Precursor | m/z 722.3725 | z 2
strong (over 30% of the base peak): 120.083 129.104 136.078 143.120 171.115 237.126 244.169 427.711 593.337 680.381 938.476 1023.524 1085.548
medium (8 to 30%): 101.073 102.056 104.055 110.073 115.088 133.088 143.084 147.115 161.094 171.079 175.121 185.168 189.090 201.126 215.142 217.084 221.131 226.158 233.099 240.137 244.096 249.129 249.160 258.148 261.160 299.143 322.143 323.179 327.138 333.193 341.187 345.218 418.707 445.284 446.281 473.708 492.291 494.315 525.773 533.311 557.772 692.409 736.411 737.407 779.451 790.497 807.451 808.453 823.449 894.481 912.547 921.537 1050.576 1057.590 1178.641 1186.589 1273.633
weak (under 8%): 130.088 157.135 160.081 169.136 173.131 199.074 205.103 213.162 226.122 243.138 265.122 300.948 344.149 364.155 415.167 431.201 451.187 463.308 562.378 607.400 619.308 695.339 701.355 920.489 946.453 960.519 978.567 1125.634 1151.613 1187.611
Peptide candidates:
1. GLSTFDMVTFTPK 0.99
Modifications: none | Chemical formula: C66H102N14O20S | Calculated monoisotopic mass: 1442.7116 Da | Error: +13.1 ppm | Share of listed intensity explained: 37% | Bond coverage: 11 of 12 | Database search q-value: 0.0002 | From protein: 6-phospho-beta-glucosidase (RAK27_12910, A0AAW9K7Z4)
Ion assignments:
- a2+, 143.120
- y2+, 244.169
- b2+, 171.115
- y8+, 938.476
- y1-H2O+, 129.104
- immonium F, 120.083
- y9+, 1085.548
- y5+, 593.337
- y7+, 823.449
- y3+, 345.218
- y6+, 692.409
- y11+, 1273.633
- y1+, 147.115
- immonium M, 104.055
- b4-H2O+, 341.187
- b3-H2O+, 240.137
- y10+, 1186.589
- b3+, 258.148
- y2-H2O+, 226.158
- y4+, 492.291
- y1-NH3+, 130.088
- int. STFD, 451.187
- int. TFD, 364.155

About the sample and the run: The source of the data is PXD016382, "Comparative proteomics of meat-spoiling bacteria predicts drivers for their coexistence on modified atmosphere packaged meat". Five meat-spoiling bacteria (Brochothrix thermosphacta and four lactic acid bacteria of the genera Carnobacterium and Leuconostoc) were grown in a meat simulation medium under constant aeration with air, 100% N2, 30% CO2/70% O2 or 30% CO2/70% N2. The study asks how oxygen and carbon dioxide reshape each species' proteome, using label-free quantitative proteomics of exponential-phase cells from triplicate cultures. Sample conditions: material: bacterial cells; medium: meat simulation medium; time: exponential growth phase. Digestion of the proteins employed trypsin. Setup: Q Exactive HF-X, HCD.